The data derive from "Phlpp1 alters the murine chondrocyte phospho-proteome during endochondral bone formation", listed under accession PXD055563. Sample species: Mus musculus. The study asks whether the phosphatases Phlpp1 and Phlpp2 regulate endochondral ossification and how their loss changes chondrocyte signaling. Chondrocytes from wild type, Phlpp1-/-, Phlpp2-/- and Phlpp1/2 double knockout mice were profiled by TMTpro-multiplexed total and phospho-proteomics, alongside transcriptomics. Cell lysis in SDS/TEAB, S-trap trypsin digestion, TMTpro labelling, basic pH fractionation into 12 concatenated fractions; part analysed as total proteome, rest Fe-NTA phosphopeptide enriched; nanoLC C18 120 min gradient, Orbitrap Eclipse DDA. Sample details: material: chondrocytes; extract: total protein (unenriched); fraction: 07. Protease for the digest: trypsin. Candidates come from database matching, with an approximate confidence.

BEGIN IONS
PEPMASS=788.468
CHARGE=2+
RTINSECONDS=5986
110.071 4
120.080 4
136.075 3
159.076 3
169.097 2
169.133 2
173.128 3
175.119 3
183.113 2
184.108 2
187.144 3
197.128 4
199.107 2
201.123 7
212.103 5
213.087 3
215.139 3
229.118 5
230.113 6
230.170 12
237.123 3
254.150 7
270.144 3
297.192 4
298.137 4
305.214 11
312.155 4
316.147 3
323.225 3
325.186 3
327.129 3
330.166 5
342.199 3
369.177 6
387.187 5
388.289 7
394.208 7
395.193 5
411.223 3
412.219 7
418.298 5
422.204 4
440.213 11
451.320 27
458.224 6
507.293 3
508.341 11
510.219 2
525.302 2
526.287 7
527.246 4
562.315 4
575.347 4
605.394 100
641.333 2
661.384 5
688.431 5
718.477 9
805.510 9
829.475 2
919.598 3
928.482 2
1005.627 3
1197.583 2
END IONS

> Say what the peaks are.
159.076 internal GT
173.128 internal LS-CO
183.113 internal LS-H2O
187.144 internal TL-CO
197.128 internal TL-H2O
201.123 internal LS
212.103 b3-H2O+
215.139 internal TL
229.118 internal LD
230.113 b3+
305.214 tag ion
312.155 internal TLD-H2O
325.186 b4-H2O+
330.166 internal TLD
387.187 internal GTLD
440.213 b5-H2O+
451.320 y1+
458.224 b5+
508.341 y2+
605.394 y3+
718.477 y4+
805.510 y5+
1005.627 y7+

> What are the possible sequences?
1) AGTLDLSLSLPGK[TMTpro] [near certain]